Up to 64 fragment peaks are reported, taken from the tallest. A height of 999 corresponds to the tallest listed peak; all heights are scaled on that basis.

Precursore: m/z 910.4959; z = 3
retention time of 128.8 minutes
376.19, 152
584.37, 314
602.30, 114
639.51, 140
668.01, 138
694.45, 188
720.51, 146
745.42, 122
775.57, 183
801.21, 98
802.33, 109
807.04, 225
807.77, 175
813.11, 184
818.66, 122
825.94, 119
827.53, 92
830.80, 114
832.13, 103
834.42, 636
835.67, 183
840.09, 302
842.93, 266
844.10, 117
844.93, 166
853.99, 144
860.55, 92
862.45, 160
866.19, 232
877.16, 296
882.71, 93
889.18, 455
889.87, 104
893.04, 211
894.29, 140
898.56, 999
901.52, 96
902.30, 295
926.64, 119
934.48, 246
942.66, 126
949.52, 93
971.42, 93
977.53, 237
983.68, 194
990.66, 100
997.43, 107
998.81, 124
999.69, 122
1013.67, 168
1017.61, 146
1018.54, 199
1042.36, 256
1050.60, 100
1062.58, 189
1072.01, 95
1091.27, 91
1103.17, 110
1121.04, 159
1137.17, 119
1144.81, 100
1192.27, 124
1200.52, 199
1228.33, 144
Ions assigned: 376.19 = y1 +K[TMT6plex]; 694.45 = y4 +M[Oxidation]GN; 834.42 = y12^2; 840.09 = b16^2; 1018.54 = b17^2 +K[TMT6plex]
Shortlist: {"YIRDIATETVGTGIMGK[TMT6plex]M[Oxidation]GNK[TMT6plex]": "possible, 40%"}
Precursor neutral mass: 2728.466 Da

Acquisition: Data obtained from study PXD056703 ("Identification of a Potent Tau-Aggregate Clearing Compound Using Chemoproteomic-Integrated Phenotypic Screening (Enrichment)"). Sample organism: Homo sapiens. Proteins were proteolysed with trypsin. Instrument: Orbitrap Fusion Lumos, CID. Low-resolution MS/MS; allow 0.5 m/z on fragment masses.